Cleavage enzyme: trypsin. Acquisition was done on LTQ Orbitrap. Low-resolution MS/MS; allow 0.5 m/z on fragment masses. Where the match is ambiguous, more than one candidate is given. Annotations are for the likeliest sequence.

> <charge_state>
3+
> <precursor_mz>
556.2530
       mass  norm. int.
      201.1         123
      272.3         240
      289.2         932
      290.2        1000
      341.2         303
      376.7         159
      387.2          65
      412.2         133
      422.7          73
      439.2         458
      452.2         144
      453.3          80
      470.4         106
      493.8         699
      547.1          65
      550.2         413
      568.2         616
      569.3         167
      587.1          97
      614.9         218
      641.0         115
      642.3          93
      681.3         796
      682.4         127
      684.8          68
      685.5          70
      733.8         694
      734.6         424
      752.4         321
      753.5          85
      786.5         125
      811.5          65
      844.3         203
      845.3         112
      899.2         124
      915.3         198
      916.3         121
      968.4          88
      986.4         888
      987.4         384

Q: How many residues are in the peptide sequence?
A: Its length is 15 residues.

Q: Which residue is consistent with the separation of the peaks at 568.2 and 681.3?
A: The observed gap, 113.1, agrees with the residue mass of leucine or isoleucine (L/I), 113.1.

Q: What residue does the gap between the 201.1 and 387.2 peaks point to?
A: Measured gap 186.1 versus residue mass 186.1: a match to tryptophan (W).

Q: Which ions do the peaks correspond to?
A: 272.3 -> y(2); 439.2 -> y(3); 568.2 -> y(4); 681.3 -> y(5); 752.4 -> y(6); 376.7 -> y(6)++; 412.2 -> y(7)++; 641.0 -> y(12)++; 733.8 -> y(13)++; 201.1 -> b(2); 387.2 -> b(3); 587.1 -> b(5); 844.3 -> b(8); 422.7 -> b(8)++; 915.3 -> b(9); 986.4 -> b(10); 493.8 -> b(10)++; 614.9 -> b(12)++; 684.8 -> y(13)-H3PO4++; 968.4 -> b(10)-H2O; 341.2 -> y(3)-H3PO4 or y(5)++; 569.3 -> y(4) 13C; 682.4 -> y(5) 13C; 753.5 -> y(6) 13C; 845.3 -> b(8) 13C; 916.3 -> b(9) 13C; 987.4 -> b(10) 13C

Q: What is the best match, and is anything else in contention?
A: SLWAEDAAAAIES[Phospho]PR
Confidence in the match: 99%
Lower-ranked matches: nothing close

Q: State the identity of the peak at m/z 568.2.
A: The peak at m/z 568.2 is assigned to y(4), which represents the last 4 residues (ESPR), charge 1+.